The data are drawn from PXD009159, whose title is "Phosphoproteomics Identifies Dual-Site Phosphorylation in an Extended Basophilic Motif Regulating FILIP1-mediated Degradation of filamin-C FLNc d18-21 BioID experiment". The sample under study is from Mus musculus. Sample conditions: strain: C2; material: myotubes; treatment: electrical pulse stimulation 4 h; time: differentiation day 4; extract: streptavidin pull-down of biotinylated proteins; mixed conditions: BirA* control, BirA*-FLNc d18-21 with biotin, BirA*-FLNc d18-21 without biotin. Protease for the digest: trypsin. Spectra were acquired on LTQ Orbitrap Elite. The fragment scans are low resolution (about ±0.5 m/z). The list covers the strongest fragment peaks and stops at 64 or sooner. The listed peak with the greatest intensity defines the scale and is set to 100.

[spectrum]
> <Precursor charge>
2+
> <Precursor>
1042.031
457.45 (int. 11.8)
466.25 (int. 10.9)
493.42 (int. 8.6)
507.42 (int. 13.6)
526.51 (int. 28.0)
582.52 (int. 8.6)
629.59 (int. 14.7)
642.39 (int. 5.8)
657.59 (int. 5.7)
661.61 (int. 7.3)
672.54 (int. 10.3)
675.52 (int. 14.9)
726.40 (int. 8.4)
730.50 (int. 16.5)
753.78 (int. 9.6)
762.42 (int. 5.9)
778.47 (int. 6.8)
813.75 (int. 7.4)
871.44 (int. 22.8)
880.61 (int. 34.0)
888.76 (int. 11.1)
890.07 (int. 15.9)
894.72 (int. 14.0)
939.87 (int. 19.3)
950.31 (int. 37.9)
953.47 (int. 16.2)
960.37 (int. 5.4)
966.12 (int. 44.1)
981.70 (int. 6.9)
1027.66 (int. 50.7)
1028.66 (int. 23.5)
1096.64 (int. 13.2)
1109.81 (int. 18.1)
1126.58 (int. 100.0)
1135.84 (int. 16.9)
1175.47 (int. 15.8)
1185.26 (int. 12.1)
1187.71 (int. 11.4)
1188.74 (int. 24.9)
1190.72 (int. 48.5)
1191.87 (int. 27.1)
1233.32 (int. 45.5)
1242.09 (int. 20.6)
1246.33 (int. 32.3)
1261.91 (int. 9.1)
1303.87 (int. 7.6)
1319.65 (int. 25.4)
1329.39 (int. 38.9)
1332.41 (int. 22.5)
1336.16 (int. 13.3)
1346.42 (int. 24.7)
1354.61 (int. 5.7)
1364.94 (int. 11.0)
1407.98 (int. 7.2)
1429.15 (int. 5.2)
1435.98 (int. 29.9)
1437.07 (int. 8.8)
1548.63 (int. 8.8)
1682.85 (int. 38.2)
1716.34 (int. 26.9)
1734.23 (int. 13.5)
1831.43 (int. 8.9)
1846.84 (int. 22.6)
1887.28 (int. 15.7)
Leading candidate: TK(+8)YSLEYYMGLAEELVR(+10) (prob. 99%)
Formula: C82[13C]12H145N15[15N]6O29S
Calculated mass: 2082.0462 Da
Measured neutral mass: 2082.047 Da
Order taken from the database: T1-Y3, S4-E6, G10-L11, A12-E13, E14-V16
Peak identities: 526.51 -> y4, 726.40 -> y6, 730.50 -> b6, 950.31 -> b16^2, 1027.66 -> y9, 1028.66 -> y9 iso1, 1187.71 -> b9, 1190.72 -> y10, 1191.87 -> y10 iso1, 1682.85 -> y14